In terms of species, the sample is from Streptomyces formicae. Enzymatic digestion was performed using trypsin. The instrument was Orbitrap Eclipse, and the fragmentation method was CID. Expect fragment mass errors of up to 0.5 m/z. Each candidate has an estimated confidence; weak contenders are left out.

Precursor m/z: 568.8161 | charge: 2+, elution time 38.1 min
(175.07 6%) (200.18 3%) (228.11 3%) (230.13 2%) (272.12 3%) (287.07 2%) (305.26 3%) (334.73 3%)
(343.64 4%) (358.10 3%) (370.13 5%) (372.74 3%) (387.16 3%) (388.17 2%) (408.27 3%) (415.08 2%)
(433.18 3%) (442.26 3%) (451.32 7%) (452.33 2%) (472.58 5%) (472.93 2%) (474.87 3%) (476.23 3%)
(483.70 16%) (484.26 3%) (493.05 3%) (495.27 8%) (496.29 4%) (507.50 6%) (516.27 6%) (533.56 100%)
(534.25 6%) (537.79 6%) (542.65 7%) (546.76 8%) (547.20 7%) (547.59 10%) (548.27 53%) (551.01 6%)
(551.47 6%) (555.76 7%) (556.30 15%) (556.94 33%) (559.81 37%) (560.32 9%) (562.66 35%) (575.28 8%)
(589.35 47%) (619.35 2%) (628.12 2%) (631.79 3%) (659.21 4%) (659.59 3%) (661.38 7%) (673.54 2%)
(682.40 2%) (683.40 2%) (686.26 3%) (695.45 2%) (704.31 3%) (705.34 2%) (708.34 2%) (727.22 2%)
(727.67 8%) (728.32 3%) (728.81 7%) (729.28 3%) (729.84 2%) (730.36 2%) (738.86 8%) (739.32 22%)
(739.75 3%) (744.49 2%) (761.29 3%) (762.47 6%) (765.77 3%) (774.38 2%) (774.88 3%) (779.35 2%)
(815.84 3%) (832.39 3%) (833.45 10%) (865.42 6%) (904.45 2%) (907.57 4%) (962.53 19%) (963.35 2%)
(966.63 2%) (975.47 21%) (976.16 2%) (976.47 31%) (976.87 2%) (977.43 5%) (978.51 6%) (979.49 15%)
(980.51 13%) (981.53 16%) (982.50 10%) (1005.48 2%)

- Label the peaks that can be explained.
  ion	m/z
y1	175.07
y4	476.23
y5	589.35
y6	704.31
b1	433.18
b2	548.27
b3	661.38
b4	762.47
b5	833.45
b6	962.53
b4-H2O	744.49
precursor-H2O²⁺	559.81
b6 M+1	963.35

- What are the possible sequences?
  {"(tmtpro)-QDLTAER": "secure, 99%"}

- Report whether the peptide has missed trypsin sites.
  None were missed.

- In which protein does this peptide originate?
  Siderophore biosynthesis non-ribosomal peptide synthetase modules, Bacillibactin synthetase component F (KY5_0657c, A0A291Q2F5), residues 2940 to 2946 (not unique: other genes encoding it, 1).

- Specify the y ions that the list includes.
  y1, y4, y5 and y6.

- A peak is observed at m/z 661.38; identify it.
  The annotation at m/z 661.38 is b3, which stands for the first 3 residues (QDL), charge 1+.